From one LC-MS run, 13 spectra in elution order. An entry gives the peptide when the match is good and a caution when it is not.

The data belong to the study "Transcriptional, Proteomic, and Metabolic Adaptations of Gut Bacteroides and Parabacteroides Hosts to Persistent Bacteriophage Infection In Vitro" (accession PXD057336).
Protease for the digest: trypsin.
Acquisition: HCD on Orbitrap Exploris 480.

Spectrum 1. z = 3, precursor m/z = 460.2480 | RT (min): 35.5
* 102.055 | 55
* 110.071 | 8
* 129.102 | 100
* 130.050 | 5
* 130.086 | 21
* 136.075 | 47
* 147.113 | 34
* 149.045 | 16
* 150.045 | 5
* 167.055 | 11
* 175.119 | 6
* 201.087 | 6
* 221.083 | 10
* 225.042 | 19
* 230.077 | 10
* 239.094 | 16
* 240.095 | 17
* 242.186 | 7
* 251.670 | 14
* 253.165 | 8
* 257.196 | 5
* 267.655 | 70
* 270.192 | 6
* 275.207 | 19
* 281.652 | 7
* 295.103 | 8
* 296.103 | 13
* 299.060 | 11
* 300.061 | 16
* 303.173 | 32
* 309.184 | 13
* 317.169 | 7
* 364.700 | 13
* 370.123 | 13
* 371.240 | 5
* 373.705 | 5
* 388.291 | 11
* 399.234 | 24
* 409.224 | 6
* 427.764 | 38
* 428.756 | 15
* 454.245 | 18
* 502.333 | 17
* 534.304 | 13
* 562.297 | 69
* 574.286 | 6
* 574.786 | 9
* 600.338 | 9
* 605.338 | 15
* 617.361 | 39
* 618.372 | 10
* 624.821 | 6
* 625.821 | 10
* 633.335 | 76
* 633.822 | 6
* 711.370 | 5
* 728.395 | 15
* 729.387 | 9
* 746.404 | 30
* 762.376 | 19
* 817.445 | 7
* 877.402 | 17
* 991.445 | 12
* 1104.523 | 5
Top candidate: LFEGFAPDLELK
Certainty: tentative
Lower-ranked matches: IREFGEAVDSKK - speculative
The evidence is split between these peptides.
Matched peaks for the first candidate: 130.086 is y1-17, 147.113 is y1, 251.670 is y4^2, 309.184 is y5^2, 371.240 is y3-18, 454.245 is precursor-18^3, 502.333 is y4, 600.338 is y5-17, 617.361 is y5, 624.821 is y11-17^2, 633.335 is y11^2

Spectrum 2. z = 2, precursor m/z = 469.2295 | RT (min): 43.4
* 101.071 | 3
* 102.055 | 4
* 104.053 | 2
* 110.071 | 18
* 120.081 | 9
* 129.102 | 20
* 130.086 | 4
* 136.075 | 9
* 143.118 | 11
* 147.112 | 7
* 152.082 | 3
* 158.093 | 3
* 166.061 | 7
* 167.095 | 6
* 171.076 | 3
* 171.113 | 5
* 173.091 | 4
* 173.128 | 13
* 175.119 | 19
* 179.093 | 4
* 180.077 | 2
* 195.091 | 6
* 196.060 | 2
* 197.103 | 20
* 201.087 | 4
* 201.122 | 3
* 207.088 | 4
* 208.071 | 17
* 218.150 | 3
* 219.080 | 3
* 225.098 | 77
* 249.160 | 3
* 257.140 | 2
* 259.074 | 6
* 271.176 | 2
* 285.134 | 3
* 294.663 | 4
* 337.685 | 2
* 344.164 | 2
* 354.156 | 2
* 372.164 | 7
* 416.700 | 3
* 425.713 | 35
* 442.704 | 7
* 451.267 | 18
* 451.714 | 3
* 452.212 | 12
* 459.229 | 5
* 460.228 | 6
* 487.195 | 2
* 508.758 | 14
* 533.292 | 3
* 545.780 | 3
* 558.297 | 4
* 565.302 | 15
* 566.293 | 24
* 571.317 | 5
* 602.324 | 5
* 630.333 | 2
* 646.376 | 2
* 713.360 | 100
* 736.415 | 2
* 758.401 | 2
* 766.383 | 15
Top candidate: SHFDYIR
Certainty: firm
Lower-ranked matches: none
PTMs: none
Chemical formula: C43H60N12O12
Precursor error: -1.0 ppm
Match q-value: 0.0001
Matched peaks: 110.071 is immonium H, 120.081 is immonium F, 136.075 is immonium Y, 158.093 is y1-17, 175.119 is y1, 197.103 is a2, 207.088 is b2-18, 225.098 is b2, 257.140 is int. HF-28, 271.176 is y2-17, 285.134 is int. HF, 354.156 is b3-18, 372.164 is b3, 425.713 is y6^2, 451.267 is y3, 460.228 is precursor-18^2, 487.195 is b4, 566.293 is y4, 713.360 is y5

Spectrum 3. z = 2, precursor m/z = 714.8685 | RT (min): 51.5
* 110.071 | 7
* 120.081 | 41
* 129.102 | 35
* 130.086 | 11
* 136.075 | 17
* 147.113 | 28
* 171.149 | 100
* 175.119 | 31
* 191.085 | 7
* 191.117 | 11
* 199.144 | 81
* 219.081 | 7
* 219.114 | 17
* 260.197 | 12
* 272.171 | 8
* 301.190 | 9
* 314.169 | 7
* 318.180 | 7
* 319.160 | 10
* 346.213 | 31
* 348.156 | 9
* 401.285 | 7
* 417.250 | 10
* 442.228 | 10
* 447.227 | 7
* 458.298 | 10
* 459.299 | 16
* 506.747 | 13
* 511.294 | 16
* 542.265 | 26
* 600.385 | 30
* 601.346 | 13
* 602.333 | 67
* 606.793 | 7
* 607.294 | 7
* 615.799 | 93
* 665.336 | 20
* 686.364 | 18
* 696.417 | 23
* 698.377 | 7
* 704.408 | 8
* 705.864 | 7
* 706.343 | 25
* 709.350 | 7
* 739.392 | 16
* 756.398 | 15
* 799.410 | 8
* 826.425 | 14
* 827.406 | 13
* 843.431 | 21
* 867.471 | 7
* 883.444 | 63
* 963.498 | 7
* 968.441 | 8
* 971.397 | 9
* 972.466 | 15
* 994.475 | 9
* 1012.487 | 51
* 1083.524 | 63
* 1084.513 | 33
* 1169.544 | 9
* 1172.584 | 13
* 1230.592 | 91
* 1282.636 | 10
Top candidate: VVFAEGSHPNMLK
Certainty: firm
Lower-ranked matches: none
PTMs: none
Chemical formula: C64H101N17O18S
Precursor error: -0.5 ppm
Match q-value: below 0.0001
Matched peaks: 110.071 is immonium H, 120.081 is immonium F, 129.102 is y1-18, 130.086 is y1-17, 147.113 is y1, 171.149 is a2, 191.117 is int. FA-28, 199.144 is b2, 219.114 is int. FA, 260.197 is y2, 318.180 is int. VFA, 346.213 is b3, 348.156 is int. FAE, 417.250 is b4, 442.228 is y8^2, 447.227 is int. VFAE, 506.747 is y9^2, 542.265 is y10^2, 602.333 is y5, 606.793 is y11-18^2, 607.294 is y11-18^2 iso1, 615.799 is y11^2, 665.336 is y12^2, 705.864 is precursor-18^2, 739.392 is y6, 799.410 is a8, 826.425 is y7, 827.406 is b8, 883.444 is y8, 994.475 is y9-18, 1012.487 is y9, 1083.524 is y10, 1169.544 is b11, 1230.592 is y11

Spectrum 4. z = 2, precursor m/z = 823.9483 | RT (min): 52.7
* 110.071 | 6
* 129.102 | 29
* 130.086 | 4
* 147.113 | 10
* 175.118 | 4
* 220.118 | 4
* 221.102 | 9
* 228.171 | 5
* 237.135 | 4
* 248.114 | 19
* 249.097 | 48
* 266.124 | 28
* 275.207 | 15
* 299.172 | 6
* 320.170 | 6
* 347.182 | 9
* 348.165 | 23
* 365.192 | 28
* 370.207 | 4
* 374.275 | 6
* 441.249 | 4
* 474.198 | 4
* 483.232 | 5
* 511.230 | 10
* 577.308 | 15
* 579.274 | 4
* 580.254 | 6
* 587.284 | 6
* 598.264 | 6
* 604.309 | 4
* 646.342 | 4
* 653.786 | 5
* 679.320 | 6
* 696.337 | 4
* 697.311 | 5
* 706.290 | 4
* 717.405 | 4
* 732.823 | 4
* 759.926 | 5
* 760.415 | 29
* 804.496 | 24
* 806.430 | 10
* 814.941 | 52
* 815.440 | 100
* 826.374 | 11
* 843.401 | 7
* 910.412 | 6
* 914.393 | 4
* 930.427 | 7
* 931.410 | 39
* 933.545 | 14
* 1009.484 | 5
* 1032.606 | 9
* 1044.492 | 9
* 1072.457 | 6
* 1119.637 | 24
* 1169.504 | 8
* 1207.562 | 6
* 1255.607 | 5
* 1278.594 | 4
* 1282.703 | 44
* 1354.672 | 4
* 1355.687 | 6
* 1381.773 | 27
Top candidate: QHVYSVEPFSVVKK
Certainty: firm
Lower-ranked matches: none
PTMs: none
Chemical formula: C77H119N19O21
Precursor error: -0.5 ppm
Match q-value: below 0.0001
Matched peaks: 110.071 is immonium H, 129.102 is y1-18, 130.086 is y1-17, 147.113 is y1, 228.171 is int. VK, 237.135 is int. HV, 248.114 is b2-18, 249.097 is b2-17, 266.124 is b2, 275.207 is y2, 347.182 is b3-18, 348.165 is b3-17, 365.192 is b3, 374.275 is y3, 511.230 is b4-17, 598.264 is b5-17, 804.496 is y7, 814.941 is precursor-18^2, 815.440 is precursor-17^2, 826.374 is b7-17, 843.401 is b7, 933.545 is y8, 1032.606 is y9, 1119.637 is y10, 1255.607 is b11-18, 1282.703 is y11, 1354.672 is b12-18, 1355.687 is b12-18 iso1, 1381.773 is y12

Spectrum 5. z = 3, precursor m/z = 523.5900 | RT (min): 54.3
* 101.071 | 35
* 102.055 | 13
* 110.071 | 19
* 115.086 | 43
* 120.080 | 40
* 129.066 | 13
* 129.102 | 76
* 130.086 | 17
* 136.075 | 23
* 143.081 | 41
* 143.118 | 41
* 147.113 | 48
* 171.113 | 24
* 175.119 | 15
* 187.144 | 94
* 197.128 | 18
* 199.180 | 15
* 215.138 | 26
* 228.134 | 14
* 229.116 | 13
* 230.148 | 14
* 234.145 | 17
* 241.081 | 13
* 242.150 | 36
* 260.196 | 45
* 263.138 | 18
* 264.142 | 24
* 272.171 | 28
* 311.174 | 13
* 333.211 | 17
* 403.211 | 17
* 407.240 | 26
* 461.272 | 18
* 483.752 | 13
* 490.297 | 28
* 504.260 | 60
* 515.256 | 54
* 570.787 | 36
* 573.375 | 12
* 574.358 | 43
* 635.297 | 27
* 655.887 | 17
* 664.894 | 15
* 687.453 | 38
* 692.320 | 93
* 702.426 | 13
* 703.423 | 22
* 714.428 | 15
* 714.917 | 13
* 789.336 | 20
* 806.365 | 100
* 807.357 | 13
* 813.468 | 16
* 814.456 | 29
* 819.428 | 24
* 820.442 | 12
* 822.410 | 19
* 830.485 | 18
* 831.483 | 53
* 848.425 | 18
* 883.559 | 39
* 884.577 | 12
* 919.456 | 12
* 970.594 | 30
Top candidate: EEAVSSFGFNPEKK
Certainty: good
Lower-ranked matches: none
PTMs: none
Chemical formula: C70H105N17O24
Precursor error: -2.3 ppm
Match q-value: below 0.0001
From protein: UDP-N-acetylglucosamine--N-acetylmuramyl-(pentapeptide) pyrophosphoryl-undecaprenol N-acetylglucosamine transferase (murG, A0A6N2X2G0)
Matched peaks: 102.055 is a1, 120.080 is immonium F, 129.102 is y1-18, 130.086 is y1-17, 147.113 is y1, 241.081 is b2-18, 242.150 is y4-18^2, 483.752 is y8^2, 570.787 is y10^2, 789.336 is b8-18, 807.357 is b8, 819.428 is y7
Likely interfering peptide: AGLNGMTMPR/2 at m/z 524.26, with 129.066 is b2, 175.119 is y1, 272.171 is y2, 403.211 is y3, 504.260 is y4, 635.297 is y5, 692.320 is y6, 806.365 is y7

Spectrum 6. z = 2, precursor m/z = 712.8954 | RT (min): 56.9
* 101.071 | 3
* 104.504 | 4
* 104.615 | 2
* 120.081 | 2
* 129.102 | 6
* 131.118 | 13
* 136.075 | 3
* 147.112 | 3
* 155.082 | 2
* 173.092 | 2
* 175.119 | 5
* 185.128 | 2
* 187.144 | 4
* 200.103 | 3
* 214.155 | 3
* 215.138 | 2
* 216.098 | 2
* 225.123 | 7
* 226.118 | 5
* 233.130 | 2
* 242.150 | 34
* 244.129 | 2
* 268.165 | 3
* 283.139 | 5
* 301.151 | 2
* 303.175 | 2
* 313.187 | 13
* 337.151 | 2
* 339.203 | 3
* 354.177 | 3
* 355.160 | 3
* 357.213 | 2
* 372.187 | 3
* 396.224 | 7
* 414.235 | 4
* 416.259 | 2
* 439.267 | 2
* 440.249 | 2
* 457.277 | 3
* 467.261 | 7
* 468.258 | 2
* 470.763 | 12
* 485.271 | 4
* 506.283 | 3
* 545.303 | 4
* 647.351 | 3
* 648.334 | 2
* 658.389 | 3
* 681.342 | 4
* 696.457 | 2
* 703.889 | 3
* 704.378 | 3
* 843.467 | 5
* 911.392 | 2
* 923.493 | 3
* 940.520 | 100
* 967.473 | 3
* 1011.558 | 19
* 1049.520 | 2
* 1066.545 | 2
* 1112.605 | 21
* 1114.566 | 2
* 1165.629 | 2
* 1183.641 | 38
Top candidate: LQATAPGQIEIQR
Certainty: firm
Lower-ranked matches: none
PTMs: none
Chemical formula: C61H105N19O20
Precursor error: -1.5 ppm
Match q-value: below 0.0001
Matched peaks: 101.071 is immonium Q, 155.082 is int. PG, 173.092 is int. AT, 175.119 is y1, 200.103 is int. QA, 214.155 is a2, 225.123 is b2-17, 226.118 is int. APG, 242.150 is b2, 244.129 is int. ATA, 283.139 is int. PGQ, 301.151 is int. QAT, 303.175 is y2, 313.187 is b3, 354.177 is int. APGQ, 372.187 is int. QATA, 396.224 is b4-18, 414.235 is b4, 416.259 is y3, 457.277 is a5, 467.261 is b5-18, 470.763 is y8^2, 485.271 is b5, 506.283 is y9^2, 545.303 is y4, 647.351 is y12-18^2, 658.389 is y5, 703.889 is precursor-18^2, 704.378 is precursor-17^2, 843.467 is y7, 923.493 is y8-17, 940.520 is y8, 1011.558 is y9, 1112.605 is y10, 1165.629 is y11-18, 1183.641 is y11

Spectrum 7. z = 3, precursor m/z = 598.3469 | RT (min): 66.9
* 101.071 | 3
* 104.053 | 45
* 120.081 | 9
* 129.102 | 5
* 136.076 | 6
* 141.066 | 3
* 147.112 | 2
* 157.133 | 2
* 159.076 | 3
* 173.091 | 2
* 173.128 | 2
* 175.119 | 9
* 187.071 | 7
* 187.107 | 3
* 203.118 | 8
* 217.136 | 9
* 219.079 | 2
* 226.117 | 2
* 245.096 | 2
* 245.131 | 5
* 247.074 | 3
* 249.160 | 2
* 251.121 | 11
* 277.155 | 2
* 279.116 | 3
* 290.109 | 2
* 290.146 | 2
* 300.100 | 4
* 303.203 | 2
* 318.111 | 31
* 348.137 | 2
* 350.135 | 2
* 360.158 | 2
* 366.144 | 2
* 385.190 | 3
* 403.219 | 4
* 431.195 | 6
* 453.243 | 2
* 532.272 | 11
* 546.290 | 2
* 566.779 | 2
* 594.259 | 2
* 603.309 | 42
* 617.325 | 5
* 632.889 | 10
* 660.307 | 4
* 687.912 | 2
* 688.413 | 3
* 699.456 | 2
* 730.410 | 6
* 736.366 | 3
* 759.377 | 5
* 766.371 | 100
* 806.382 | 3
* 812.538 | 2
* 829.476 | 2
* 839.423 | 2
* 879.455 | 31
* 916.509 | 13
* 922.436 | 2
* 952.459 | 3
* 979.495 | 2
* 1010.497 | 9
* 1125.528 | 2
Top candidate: EASLQPQNIIVKPSLR
Certainty: good
Lower-ranked matches: none
PTMs: none
Chemical formula: C79H137N23O24
Precursor error: -1.0 ppm
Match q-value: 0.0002
From protein: Uronate isomerase (uxaC, A0AB37M8N1)
Matched peaks: 101.071 is immonium Q, 173.091 is a2, 175.119 is y1, 632.889 is y11^2, 687.912 is y12-18^2, 688.413 is y12-17^2, 699.456 is y6, 736.366 is b7-18, 812.538 is y7
Likely interfering peptide: ADMLYAEIDR/2 at m/z 598.78, with 187.071 is b2, 290.146 is y2, 318.111 is b3, 431.195 is b4, 532.272 is y4, 594.259 is b5, 603.309 is y5, 766.371 is y6, 879.455 is y7, 1010.497 is y8, 1125.528 is y9

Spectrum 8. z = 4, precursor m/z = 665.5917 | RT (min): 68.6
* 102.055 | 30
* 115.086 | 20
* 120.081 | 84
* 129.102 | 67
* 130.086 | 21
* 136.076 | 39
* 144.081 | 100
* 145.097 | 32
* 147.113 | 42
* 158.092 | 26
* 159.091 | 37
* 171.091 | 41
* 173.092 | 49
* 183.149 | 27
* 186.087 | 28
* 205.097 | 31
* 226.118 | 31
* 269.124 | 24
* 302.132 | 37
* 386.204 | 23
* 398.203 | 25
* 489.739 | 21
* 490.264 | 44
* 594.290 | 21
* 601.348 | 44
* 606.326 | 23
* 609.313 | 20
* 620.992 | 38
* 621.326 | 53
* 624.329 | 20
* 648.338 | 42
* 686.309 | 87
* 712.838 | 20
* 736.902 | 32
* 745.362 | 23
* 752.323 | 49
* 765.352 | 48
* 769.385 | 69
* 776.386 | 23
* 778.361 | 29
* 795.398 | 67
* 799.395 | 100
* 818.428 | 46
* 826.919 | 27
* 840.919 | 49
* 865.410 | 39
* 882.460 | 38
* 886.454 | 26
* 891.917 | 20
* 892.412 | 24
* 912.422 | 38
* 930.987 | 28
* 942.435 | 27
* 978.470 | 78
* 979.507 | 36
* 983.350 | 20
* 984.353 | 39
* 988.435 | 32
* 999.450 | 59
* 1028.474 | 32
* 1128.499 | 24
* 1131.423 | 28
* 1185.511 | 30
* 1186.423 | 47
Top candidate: LDRGEDLPQYIKDHPIYYAGPAK
Certainty: good
Lower-ranked matches: none
PTMs: none
Chemical formula: C122H183N31O36
Precursor error: -2.4 ppm
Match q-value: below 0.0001
Matched peaks: 102.055 is immonium E, 129.102 is y1-18, 130.086 is y1-17, 136.076 is immonium Y, 147.113 is y1, 226.118 is int. AGP, 490.264 is y9^2, 594.290 is b10^2, 606.326 is y6, 620.992 is y16^3, 621.326 is y16^3 iso1, 686.309 is b6, 736.902 is y13^2, 769.385 is y7, 799.395 is b7, 818.428 is y14^2, 840.919 is b14^2, 882.460 is y8, 930.987 is y16^2

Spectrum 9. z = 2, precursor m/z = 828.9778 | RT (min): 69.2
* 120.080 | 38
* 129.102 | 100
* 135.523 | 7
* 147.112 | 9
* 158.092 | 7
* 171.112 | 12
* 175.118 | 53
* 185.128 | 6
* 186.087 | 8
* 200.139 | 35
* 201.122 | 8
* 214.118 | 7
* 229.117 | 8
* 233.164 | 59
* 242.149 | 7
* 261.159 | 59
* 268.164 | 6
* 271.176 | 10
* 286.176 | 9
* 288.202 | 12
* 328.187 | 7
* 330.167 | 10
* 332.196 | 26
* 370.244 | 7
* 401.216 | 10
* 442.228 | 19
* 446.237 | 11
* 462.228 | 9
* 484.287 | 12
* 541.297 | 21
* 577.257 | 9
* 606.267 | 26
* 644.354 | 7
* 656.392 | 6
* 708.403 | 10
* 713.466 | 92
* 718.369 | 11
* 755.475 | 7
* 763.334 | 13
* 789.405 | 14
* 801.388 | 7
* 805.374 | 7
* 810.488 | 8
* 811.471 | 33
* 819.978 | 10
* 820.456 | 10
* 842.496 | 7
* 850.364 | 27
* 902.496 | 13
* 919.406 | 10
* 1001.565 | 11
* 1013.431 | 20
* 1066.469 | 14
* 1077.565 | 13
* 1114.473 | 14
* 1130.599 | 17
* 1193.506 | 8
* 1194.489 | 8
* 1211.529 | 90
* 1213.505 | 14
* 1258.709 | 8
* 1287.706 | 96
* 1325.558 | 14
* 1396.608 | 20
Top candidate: LATLKEVLAGSEIGQK
Certainty: good
Lower-ranked matches: none
PTMs: none
Chemical formula: C73H129N19O24
Precursor error: -2.9 ppm
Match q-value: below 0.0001
From protein: Histidine--tRNA ligase (hisS, A0A3E4KQ39)
Matched peaks: 129.102 is y1-18, 147.112 is y1, 185.128 is b2, 268.164 is b3-18, 286.176 is b3, 332.196 is y3, 656.392 is b6, 718.369 is y7, 755.475 is b7, 789.405 is y8, 819.978 is precursor-18^2, 820.456 is precursor-17^2, 902.496 is y9, 1001.565 is y10, 1130.599 is y11, 1258.709 is y12
Likely interfering peptide: FLANPTYSWDNSNK/2 at m/z 828.89, with 261.159 is b2, 446.237 is b4, 462.228 is y4, 577.257 is y5, 763.334 is y6, 850.364 is y7, 1013.431 is y8, 1114.473 is y9, 1211.529 is y10, 1396.608 is b12

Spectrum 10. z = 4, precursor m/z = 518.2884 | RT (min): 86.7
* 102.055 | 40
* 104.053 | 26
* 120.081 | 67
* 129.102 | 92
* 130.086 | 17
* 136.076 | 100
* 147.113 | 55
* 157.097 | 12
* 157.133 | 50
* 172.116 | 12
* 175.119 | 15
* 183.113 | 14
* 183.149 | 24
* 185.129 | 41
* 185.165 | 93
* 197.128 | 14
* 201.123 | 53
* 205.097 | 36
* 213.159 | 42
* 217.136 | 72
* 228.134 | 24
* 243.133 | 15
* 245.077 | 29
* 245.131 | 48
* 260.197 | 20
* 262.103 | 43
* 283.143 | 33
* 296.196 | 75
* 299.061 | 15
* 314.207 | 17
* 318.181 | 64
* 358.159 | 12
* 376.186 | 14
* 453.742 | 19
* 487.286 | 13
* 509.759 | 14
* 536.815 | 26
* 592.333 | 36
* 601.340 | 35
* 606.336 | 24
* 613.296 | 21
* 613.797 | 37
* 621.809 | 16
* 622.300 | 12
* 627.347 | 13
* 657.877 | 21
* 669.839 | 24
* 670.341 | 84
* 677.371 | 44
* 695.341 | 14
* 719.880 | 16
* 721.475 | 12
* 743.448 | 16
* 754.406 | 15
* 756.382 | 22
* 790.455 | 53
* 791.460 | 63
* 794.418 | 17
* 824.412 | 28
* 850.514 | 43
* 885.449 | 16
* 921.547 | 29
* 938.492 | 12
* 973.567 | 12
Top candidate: GVKLDNELEVEDLKELVK
Certainty: good
Lower-ranked matches: none
PTMs: none
Chemical formula: C91H156N22O32
Precursor error: -0.5 ppm
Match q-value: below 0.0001
Matched peaks: 102.055 is immonium E, 129.102 is a2, 130.086 is y1-17, 147.113 is y1, 157.097 is b2, 487.286 is y8^2, 536.815 is y9^2, 592.333 is y10-18^2, 601.340 is y10^2, 627.347 is b6, 657.877 is y11^2, 756.382 is b7, 973.567 is y8

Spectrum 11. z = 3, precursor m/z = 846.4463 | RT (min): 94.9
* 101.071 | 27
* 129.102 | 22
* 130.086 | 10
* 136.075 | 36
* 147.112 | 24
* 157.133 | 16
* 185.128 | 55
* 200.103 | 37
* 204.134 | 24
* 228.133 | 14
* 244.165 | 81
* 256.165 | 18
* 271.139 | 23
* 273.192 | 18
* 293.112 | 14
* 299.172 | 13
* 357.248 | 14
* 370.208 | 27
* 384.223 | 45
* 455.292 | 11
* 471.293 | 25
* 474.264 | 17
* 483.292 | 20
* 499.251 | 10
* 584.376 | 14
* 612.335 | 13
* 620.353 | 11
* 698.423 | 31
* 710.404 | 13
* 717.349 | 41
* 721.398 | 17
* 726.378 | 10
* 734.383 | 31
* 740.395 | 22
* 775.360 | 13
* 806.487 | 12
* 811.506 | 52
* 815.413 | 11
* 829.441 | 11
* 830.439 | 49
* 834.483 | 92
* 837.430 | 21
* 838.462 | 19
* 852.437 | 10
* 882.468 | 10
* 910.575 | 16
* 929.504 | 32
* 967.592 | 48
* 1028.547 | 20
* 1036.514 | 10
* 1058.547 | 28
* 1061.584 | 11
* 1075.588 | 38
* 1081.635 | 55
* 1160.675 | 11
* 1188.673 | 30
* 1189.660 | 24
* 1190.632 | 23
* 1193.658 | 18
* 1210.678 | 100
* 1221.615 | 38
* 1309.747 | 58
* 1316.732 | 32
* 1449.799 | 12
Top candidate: [Gln->pyro-Glu]-QRPGVVTLPSGLQYEVINEGNVGK
Certainty: firm
Lower-ranked matches: none
PTMs: cyclisation to pyroglutamate on the N-terminus
Chemical formula: C112H181N31O36
Precursor error: -4.5 ppm
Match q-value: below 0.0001
Matched peaks: 101.071 is immonium Q, 129.102 is y1-18, 130.086 is y1-17, 136.075 is immonium Y, 147.112 is y1, 204.134 is y2, 271.139 is int. GNV, 299.172 is int. GLQ, 474.264 is y5, 620.353 is b6, 717.349 is y7, 721.398 is b7, 740.395 is b14^2, 806.487 is a8, 830.439 is y8, 834.483 is b8, 852.437 is y16^2, 929.504 is y9, 1058.547 is y10, 1075.588 is b11, 1160.675 is a12, 1188.673 is b12, 1221.615 is y11, 1316.732 is b13
Likely interfering peptide: IAAQVENGVLNINLPK/2 at m/z 846.98, with 185.128 is b2, 244.165 is y2, 256.165 is b3, 357.248 is y3, 384.223 is b4, 471.293 is y4, 483.292 is b5, 584.376 is y5, 612.335 is b6, 698.423 is y6, 726.378 is b7, 811.506 is y7, 882.468 is b9, 910.575 is y8, 967.592 is y9, 1081.635 is y10, 1210.678 is y11, 1309.747 is y12, 1449.799 is b14

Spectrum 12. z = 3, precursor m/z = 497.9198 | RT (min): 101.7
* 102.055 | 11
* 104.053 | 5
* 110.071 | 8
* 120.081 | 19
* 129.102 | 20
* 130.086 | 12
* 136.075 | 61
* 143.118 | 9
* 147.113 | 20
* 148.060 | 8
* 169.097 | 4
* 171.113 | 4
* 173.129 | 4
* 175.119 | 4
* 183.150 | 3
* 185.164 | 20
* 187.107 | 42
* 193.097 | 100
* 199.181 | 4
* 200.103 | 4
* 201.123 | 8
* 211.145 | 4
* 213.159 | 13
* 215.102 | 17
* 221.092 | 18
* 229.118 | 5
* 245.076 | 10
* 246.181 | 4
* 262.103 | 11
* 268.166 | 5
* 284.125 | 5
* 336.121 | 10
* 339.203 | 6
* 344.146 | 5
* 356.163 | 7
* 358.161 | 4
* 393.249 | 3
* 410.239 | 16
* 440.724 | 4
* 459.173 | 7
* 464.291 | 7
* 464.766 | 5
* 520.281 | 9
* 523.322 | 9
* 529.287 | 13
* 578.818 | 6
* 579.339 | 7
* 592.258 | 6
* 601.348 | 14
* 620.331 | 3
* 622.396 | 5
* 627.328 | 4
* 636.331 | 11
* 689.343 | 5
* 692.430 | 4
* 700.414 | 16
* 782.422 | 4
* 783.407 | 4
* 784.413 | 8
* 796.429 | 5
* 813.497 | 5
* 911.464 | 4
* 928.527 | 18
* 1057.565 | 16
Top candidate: GYDVEDIVHAFVK
Certainty: firm
Lower-ranked matches: none
PTMs: none
Chemical formula: C69H102N16O21
Precursor error: -2.0 ppm
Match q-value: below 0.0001
Matched peaks: 102.055 is immonium E, 110.071 is immonium H, 120.081 is immonium F, 129.102 is y1-18, 130.086 is y1-17, 136.075 is immonium Y, 147.113 is y1, 185.164 is int. IV-28, 187.107 is int. DV-28, 193.097 is a2, 201.123 is int. VE-28, 213.159 is int. IV, 215.102 is int. DV, 221.092 is b2, 229.118 is int. VE, 245.076 is int. ED, 246.181 is y2, 336.121 is b3, 344.146 is int. DVE, 358.161 is int. EDI, 393.249 is y3, 459.173 is int. DVED, 464.291 is y4, 464.766 is y8^2, 520.281 is y9-18^2, 529.287 is y9^2, 578.818 is y10^2, 601.348 is y5, 627.328 is y11-18^2, 636.331 is y11^2, 700.414 is y6, 813.497 is y7, 928.527 is y8, 1057.565 is y9

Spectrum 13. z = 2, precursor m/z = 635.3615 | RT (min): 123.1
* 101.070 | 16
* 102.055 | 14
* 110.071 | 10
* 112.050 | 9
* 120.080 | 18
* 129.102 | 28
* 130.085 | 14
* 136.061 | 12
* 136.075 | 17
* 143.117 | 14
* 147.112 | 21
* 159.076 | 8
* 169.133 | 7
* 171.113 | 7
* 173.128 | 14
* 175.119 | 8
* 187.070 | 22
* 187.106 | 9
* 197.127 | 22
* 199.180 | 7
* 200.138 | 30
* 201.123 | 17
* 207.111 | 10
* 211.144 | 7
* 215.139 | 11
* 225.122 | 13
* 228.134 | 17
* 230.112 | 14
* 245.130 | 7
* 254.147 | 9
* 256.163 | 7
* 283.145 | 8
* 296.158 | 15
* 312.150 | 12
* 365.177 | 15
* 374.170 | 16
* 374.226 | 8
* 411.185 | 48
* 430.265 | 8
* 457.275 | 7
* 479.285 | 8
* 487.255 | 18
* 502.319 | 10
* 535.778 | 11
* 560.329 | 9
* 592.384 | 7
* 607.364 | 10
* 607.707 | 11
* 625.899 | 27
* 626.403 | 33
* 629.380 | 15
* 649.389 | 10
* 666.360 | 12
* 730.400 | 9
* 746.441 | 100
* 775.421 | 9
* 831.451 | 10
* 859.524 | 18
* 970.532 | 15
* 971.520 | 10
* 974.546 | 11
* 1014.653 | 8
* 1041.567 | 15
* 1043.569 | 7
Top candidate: [Gln->pyro-Glu]-QIADLPFELLK
Certainty: good
Lower-ranked matches: none
PTMs: cyclisation to pyroglutamate on the N-terminus
Chemical formula: C61H96N12O17
Precursor error: +5.4 ppm
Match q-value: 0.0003
From protein: Carbamoyl-phosphate synthase (Glutamine-hydrolyzing) large subunit (carB, A0AAQ0LPE1)
Matched peaks: 101.070 is immonium Q, 102.055 is immonium E, 120.080 is immonium F, 129.102 is y1-18, 130.085 is y1-17, 147.112 is y1, 197.127 is a2, 207.111 is b2-18, 225.122 is b2, 296.158 is b3, 374.170 is int. PFE, 411.185 is b4, 430.265 is y7^2, 487.255 is int. LPFE, 502.319 is y4, 649.389 is y5, 746.441 is y6, 859.524 is y7, 974.546 is y8